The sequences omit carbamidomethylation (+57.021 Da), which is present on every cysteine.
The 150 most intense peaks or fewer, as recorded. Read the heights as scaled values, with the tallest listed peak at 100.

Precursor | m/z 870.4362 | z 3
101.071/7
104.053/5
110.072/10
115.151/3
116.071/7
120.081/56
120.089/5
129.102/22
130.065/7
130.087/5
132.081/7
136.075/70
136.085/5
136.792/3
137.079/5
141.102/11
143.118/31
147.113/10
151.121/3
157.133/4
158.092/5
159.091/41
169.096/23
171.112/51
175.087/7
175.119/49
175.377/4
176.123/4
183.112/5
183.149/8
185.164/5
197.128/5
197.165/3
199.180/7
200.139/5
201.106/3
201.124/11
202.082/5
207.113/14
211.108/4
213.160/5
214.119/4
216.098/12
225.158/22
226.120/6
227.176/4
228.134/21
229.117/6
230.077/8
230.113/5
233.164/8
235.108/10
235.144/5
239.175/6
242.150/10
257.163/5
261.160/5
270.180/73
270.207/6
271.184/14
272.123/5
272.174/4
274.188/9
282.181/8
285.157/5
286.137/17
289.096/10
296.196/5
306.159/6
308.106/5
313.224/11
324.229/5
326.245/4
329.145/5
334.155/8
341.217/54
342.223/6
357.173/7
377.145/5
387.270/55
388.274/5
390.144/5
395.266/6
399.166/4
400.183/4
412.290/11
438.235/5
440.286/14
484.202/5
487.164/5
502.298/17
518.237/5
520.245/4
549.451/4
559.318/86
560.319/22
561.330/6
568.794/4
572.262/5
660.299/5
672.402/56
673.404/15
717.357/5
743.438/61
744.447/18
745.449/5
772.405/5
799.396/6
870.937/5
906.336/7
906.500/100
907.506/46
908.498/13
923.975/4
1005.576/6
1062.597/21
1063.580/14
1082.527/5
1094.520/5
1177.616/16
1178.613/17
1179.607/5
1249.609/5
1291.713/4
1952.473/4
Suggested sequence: GLVAVNDFCQTNLDGVYAIGDLVR, probability 99%
Modifications: only the fixed ones; Calculated mass: 2608.2955 Da; Share of listed intensity explained: 73%; Backbone bonds with an ion: 15 of 23; Order taken from the database: G1-L2, N6-L13
Fragment annotation: 101.071 [immonium Q] | 120.081 [immonium F] | 136.075 [immonium Y] | 137.079 [immonium Y M+1] | 143.118 [a2] | 158.092 [y1-NH3] | 171.112 [b2] | 175.119 [y1] | 176.123 [y1 M+1] | 185.164 [internal-LV-CO] | 200.139 [internal-NL-CO] | 201.124 [internal-LD-CO] | 202.082 [internal-ND-CO] | 207.113 [internal-YA-CO] | 213.160 [internal-LV] | 214.119 [internal-VN] | 216.098 [internal-TN] | 228.134 [internal-NL] | 229.117 [internal-LD] | 230.077 [internal-ND] | 230.113 [internal-QT] | 235.108 [internal-YA] | 242.150 [internal-AIG] | 257.163 [y2-NH3] | 270.180 [b3] | 271.184 [b3 M+1] | 272.123 [internal-DGV] | 274.188 [y2] | 285.157 [internal-AVN] | 286.137 [internal-LDG] | 289.096 [internal-CQ] | 308.106 [internal-FC] | 313.224 [a4] | 329.145 [internal-VND] | 341.217 [b4] | 342.223 [b4 M+1] | 357.173 [internal-AIGD] | 377.145 [internal-NDF] | 387.270 [y3] | 388.274 [y3 M+1] | 390.144 [internal-CQT] | 400.183 [internal-AVND] | 412.290 [a5] | 440.286 [b5] | 502.298 [y4] | 559.318 [y5] | 560.319 [y5 M+1] | 672.402 [y6] | 673.404 [y6 M+1] | 743.438 [y7] | 744.447 [y7 M+1] | 745.449 [y7 M+2] | 799.396 [b8-NH3] | 906.500 [y8] | 907.506 [y8 M+1] | 1005.576 [y9] | 1062.597 [y10] | 1177.616 [y11] | 1178.613 [y11 M+1] | 1179.607 [y11 M+2]

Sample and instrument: Digest: trypsin. Run on Q Exactive, fragmented with HCD.